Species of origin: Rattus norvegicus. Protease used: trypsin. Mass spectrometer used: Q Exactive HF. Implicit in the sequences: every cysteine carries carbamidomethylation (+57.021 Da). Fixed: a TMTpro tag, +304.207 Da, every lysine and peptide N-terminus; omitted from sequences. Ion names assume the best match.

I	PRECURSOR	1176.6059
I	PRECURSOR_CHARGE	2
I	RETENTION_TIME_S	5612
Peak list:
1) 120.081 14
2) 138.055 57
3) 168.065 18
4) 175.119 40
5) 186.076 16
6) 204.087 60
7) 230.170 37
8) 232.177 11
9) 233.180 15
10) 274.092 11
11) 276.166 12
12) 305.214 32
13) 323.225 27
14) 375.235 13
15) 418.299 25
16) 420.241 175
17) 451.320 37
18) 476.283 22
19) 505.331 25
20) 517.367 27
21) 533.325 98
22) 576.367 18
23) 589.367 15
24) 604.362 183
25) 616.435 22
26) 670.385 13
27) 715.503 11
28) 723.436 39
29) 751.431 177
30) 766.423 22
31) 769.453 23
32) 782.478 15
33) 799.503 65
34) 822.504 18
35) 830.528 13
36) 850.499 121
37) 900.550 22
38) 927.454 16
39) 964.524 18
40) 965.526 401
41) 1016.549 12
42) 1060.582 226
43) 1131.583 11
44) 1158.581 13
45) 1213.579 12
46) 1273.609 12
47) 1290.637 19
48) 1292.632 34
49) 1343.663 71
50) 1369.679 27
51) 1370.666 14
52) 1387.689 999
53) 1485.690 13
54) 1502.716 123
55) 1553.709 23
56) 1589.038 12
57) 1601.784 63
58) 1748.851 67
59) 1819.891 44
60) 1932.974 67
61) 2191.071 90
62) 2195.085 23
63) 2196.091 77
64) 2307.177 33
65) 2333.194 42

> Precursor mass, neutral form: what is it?
Result 2351.197 Da; calc: (m/z − 1.00728) × 2.

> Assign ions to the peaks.
- y1, 175.119
- y2, 276.166
- y3, 375.235
- y4, 476.283
- y5, 589.367
- y7, 799.503
- y8, 900.550
- y9, 1060.582
- y11, 1290.637
- y12, 1387.689
- y13, 1502.716
- y14, 1601.784
- y15, 1748.851
- y16, 1819.891
- y17, 1932.974
- b1, 420.241
- b2, 533.325
- b3, 604.362
- b4, 751.431
- b5, 850.499
- b6, 965.526
- b9, 1292.632
- b11, 1553.709
- y7-NH3, 782.478
- y10-NH3, 1158.581
- y11-NH3, 1273.609
- y12-H2O, 1369.679
- y12-NH3, 1370.666
- y13-NH3, 1485.690
- a2, 505.331
- a3, 576.367
- a4, 723.436
- a5, 822.504
- immonium F, 120.081
- whole tag, 305.214

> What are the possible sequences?
DLAFVDPDDCTPLLTVTR - 99%

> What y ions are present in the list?
y1, y2, y3, y4, y5, y7, y8, y9, y11, y12, y13, y14, y15, y16 and y17.

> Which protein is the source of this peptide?
Metal transporter (Cnnm1, A0A8I6G7K3), residues 483 to 500.